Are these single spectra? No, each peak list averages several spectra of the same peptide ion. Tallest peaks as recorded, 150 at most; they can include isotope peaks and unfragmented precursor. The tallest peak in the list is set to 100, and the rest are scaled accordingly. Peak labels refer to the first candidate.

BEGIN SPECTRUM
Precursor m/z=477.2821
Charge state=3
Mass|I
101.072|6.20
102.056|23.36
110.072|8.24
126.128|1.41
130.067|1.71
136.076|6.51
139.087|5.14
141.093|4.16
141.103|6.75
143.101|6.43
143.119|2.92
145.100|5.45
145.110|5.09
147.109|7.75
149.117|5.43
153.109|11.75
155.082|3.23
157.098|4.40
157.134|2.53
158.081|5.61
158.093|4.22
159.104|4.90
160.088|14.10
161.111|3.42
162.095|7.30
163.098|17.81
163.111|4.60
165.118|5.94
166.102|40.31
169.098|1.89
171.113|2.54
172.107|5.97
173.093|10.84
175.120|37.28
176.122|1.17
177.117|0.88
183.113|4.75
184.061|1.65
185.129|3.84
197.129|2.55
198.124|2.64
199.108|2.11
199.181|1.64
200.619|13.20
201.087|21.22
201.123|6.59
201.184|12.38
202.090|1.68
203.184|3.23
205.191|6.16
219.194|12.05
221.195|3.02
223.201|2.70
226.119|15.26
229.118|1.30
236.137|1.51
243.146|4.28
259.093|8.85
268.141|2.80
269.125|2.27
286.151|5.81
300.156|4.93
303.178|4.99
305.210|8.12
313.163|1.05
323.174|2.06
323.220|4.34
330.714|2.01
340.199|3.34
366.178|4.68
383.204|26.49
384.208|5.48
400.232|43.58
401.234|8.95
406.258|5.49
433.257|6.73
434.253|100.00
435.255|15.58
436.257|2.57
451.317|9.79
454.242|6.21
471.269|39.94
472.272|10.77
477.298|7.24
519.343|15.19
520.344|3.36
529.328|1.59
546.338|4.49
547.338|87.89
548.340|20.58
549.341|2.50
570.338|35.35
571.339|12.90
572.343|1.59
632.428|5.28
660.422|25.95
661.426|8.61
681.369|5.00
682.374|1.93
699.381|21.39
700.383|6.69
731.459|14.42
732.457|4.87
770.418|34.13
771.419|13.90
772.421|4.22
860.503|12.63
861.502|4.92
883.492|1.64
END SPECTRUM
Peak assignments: y1 +R (175.120), y2 +Q (303.178), y3 +P (400.232), y3++ (200.619), y4 +A (471.269), y4++ (236.137), y5 +V (570.338), y6 +E (699.381), y7 +A (770.418), y8 +I (883.492), b1 +(+304.21)-E (434.253), b2 +L (547.338), b3 +I (660.422), b4 +A (731.459), b5 +E (860.503), y1-NH3 (158.093), y2-NH3 (286.151), y3-NH3 (383.204), y4-NH3 (454.242), y6-H2O (681.369), b2-H2O (529.328), a1 (406.258), a2 (519.343), a3 (632.428), int. AP-CO (141.103), int. VA-CO (143.119), int. IA-CO (157.134), int. AP (169.098), int. VA (171.113), int. AE-CO (173.093), int. IA (185.129), int. PQ-CO (198.124), int. AE (201.087), int. EV-CO (201.123), int. PQ (226.119), int. EV (229.118), int. AEV (300.156), immonium Q (101.072), immonium E (102.056), tag ion (305.210), y1 iso1 (176.122), int. AE iso1 (202.090), y3-NH3 iso1 (384.208), y3 iso1 (401.234), b1 iso1 (435.255), b1 iso2 (436.257), y4 iso1 (472.272), a2 iso1 (520.344), b2 iso1 (548.340), b2 iso2 (549.341), y5 iso1 (571.339), y5 iso2 (572.343), b3 iso1 (661.426), y6-H2O iso1 (682.374), y6 iso1 (700.383), b4 iso1 (732.457), y7 iso1 (771.419), y7 iso2 (772.421), b5 iso1 (861.502)
Shortlist:
- (+304.21)-ELIAEVAPQR, 99%
Chemical formula: C56[13C]7H108N17[15N]O19
Calculated monoisotopic mass: 1428.8243 Da
Protein match: Inducible ornithine decarboxylase (speF, P24169)
Residues: 267-276
Organism: Escherichia coli

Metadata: The biological source of the sample is Escherichia coli. Fragmentation used: HCD.